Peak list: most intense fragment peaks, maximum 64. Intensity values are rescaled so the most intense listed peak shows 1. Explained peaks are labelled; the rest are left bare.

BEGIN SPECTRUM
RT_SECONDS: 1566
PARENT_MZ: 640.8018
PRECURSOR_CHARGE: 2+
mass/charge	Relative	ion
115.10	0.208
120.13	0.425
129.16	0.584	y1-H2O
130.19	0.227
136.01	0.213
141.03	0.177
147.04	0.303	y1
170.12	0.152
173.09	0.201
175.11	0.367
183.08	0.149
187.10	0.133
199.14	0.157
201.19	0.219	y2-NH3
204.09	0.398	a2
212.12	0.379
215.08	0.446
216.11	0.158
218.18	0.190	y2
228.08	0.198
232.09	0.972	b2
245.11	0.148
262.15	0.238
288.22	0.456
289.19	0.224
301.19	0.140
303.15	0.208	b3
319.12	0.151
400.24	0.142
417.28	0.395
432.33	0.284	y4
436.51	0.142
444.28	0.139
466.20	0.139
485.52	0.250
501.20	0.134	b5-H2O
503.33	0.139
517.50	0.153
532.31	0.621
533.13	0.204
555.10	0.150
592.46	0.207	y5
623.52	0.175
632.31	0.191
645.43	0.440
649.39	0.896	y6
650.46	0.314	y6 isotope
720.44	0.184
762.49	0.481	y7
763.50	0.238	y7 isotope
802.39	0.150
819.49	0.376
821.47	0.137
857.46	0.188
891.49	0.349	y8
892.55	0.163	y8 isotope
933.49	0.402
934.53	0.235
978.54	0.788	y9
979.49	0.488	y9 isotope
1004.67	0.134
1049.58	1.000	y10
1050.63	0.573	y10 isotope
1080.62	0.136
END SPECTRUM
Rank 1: AC[Carbamidomethyl]ASELGC[Carbamidomethyl]TLAK
Certainty: very strong, 99%
Share of listed intensity explained: 46% | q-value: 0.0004 | Species: Exaiptasia diaphana | Precursor neutral mass: 1279.589 Da

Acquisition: Sample origin: Exaiptasia diaphana. Experimental condition: material: host tissue fraction (symbionts removed). The proteins had been digested by trypsin. Instrument: Orbitrap Fusion Lumos, HCD. Fragment masses are of low resolution, good to about 0.5 m/z.